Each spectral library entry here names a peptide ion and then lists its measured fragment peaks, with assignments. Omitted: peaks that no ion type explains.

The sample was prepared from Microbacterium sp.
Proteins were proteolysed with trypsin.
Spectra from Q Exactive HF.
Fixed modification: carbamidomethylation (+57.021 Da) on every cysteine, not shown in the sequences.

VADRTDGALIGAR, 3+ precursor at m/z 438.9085
112.0872=7.2 <immonium R-NH3>
143.1178=41.9 <a2>
158.0923=13.7 <y1-NH3>
171.1129=22.4 <b2>
175.1192=61.4 <y1>
286.1491=14.3 <y3-NH3>
303.1777=100.0 <y3>
416.2604=73.0 <y4>
529.3456=26.5 <y5>
608.3267=4.8 <y12^2>
657.3997=7.3 <y7>
658.3123=6.2 <b6>
715.3347=23.0 <b7>
758.3792=15.9 <a8>
786.3752=57.7 <b8>
871.4627=16.7 <a9>
899.4494=28.8 <b9>
How sure: 99%

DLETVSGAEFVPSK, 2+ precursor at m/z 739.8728
102.0554=5.4 <immonium E>
129.1025=11.8 <y1-H2O>
130.0865=5.1 <y1-NH3>
147.1125=13.2 <y1>
157.0968=1.6 <int PS-CO>
185.0922=8.0 <int PS>
201.1236=70.4 <a2>
203.1031=2.3 <int ET-CO>
213.0872=19.5 <int ET-H2O>
216.1352=1.8 <y2-H2O>
229.1185=36.7 <b2>
231.0986=2.6 <int ET>
234.1446=10.4 <y2>
243.1330=1.9 <int LE>
277.1179=1.8 <int EF>
313.1867=5.5 <y3-H2O>
331.1978=100.0 <y3>
345.1394=2.1 <int SGAE>
358.1606=10.6 <b3>
405.1777=1.8 <int GAEF>
430.2672=10.7 <y4>
441.1983=26.7 <b4-H2O>
459.2090=9.7 <b4>
540.2659=12.6 <b5-H2O>
577.3341=1.6 <y5>
706.3783=2.5 <y6>
777.4186=2.0 <y7>
834.4380=11.7 <y8>
921.4679=33.2 <y9>
1020.5423=9.8 <y10>
1121.5868=9.0 <y11>
1250.6237=1.8 <y12>
How sure: 99%

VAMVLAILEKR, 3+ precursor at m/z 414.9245
86.0968=100.0 <immonium L/I>
104.0534=36.3 <immonium M>
143.1176=76.8 <a2>
157.1334=18.2 <int LA-CO>
171.1128=41.4 <b2>
175.0905=14.4 <int AM-CO>
175.1187=51.9 <y1>
185.1288=13.3 <int LA>
203.0852=52.6 <int AM>
203.1212=52.8 <int MV-CO>
231.1165=32.0 <int MV>
284.1959=11.9 <int VLA>
302.1523=15.9 <b3>
303.2142=19.9 <y2>
545.3424=19.2 <y4>
658.4234=46.0 <y5>
729.4648=43.9 <y6>
842.5469=53.5 <y7>
How sure: 99%

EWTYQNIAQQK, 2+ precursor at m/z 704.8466
101.0713=37.9 <immonium Q>
129.1025=37.5 <y1-H2O>
136.0753=90.3 <immonium Y>
147.1126=24.1 <y1>
288.1331=100.0 <a2>
298.1186=35.0 <b2-H2O>
316.1298=23.9 <b2>
399.1658=40.7 <b3-H2O>
403.2302=26.1 <y3>
474.2673=74.6 <y4>
701.3954=76.1 <y6>
812.4271=24.4 <y7-NH3>
829.4574=38.2 <y7>
992.5137=78.3 <y8>
1093.5747=79.6 <y9>
How sure: 99%